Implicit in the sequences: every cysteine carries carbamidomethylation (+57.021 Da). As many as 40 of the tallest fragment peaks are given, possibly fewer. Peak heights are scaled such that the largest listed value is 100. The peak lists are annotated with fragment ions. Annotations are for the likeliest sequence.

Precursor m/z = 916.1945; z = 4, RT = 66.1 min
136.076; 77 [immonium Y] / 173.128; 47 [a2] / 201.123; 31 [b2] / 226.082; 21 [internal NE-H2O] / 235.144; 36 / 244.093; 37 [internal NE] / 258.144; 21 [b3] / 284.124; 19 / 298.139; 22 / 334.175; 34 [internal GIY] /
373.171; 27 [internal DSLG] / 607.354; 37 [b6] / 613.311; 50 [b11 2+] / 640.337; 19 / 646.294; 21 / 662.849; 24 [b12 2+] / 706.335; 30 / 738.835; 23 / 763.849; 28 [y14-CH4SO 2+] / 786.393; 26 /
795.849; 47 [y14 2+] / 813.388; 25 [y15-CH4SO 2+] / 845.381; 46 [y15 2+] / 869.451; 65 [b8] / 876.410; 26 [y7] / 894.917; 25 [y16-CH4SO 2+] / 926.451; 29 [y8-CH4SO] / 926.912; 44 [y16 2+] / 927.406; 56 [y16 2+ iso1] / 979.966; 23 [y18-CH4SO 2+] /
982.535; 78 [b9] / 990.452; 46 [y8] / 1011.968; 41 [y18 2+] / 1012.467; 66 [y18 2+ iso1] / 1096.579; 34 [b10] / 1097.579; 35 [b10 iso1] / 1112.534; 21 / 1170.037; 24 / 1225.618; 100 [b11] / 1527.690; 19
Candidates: {"SLGIHVFDLNEVDSLGIYVDGADEINGHM[+15.9949]QM[+15.9949]IK": "90%"}
Modified residues: oxidation on M29 and oxidation on M31
Precursor mass error: +1.3 ppm
Backbone bonds with an ion: 14 of 32
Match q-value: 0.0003
Residues the ladder does not order: S1-L2, I4-V6, F7-D8, D13-L15, G16-I17, D20-I25, G27-K33

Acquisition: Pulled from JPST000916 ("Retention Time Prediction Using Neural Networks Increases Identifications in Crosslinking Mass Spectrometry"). The sample was obtained from Escherichia coli. Conditions of this sample: material: Fanconi anaemia monoubiquitin ligase complex; extract: SCX fractionation; fraction: SCX 25 to 28. Digestion of the proteins employed trypsin. The peptides were measured on Q Exactive.